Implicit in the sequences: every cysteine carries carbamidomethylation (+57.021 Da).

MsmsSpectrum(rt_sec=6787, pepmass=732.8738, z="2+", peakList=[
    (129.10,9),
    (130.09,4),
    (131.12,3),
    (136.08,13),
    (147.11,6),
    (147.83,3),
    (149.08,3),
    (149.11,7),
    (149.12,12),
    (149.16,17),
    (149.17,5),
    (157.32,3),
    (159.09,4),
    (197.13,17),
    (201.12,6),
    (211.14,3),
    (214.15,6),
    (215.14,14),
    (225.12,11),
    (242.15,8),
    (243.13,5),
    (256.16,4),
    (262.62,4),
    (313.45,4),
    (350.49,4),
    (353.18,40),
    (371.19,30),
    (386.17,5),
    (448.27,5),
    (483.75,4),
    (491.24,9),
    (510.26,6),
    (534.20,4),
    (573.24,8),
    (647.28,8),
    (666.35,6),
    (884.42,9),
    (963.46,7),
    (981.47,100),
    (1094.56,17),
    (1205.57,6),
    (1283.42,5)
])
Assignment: ELQLPSMSMLTSK (very strong, 99%)
Formula: C62H109N15O21S2
Calculated mass: 1463.7364 Da
Error: -2.3 ppm
Explained intensity: 66%
Backbone bonds with an ion: 7 of 12
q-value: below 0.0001
Protein match: E3 ubiquitin-protein ligase HUWE1 (HUWE1, Q7Z6Z7)
Protein positions: 3704-3716
Explained peaks: 129.10 (y1-H2O); 130.09 (y1-NH3); 147.11 (y1); 211.14 (internal-LP); 214.15 (internal-LQ-CO); 215.14 (a2); 225.12 (b2-H2O); 242.15 (internal-LQ); 243.13 (b2); 353.18 (b3-H2O); 371.19 (b3); 448.27 (y4); 491.24 (y9^2); 534.20 (internal-PSMSM); 666.35 (y6); 884.42 (y8); 963.46 (y9-H2O); 981.47 (y9); 1094.56 (y10)

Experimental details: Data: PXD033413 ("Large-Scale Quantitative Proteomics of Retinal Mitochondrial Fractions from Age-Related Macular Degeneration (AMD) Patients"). Taxonomy: Homo sapiens. Sample conditions: material: retinal pigment epithelium, organelle-enriched fraction; clinical group: early AMD (Minnesota Grading System stage 2). The digesting enzyme was trypsin. Spectrometer: Orbitrap Fusion Lumos.